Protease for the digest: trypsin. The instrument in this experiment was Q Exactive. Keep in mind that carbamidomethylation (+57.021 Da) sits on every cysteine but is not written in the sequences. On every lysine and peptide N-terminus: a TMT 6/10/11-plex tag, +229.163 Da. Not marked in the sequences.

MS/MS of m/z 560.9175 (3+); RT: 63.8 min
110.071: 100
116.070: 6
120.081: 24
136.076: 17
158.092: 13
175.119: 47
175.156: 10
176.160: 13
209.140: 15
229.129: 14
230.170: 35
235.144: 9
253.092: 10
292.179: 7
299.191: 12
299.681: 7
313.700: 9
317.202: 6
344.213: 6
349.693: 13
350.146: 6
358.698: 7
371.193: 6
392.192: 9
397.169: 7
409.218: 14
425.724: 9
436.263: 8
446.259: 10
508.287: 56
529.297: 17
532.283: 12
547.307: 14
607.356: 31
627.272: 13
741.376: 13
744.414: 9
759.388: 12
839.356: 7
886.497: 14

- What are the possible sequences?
  - S(+79.97)FT(+79.97)PDHVVYAR, probability 99%

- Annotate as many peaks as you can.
  - 175.119: y1
- 409.218: y3
- 508.287: y4
- 607.356: y5
- 744.414: y6
- 397.169: b1
- 158.092: y1-17
- 229.129: y2-17
- 392.192: y3-17
- 446.259: b2-98
- 627.272: b3-98
- 839.356: b5-98
- 253.092: internal-DH
- 350.146: internal-PDH
- 110.071: imm H
- 120.081: imm F
- 136.076: imm Y
- 230.170: intact tag

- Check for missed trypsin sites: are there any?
  No.

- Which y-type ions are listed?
  y1, y3, y4, y5 and y6.

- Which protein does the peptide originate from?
  Caveolae-associated protein 1 (CAVIN1, Q6NZI2), residues 300 to 310.

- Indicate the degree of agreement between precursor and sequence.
  The calculated m/z is 560.9177, so the error is -0.4 ppm.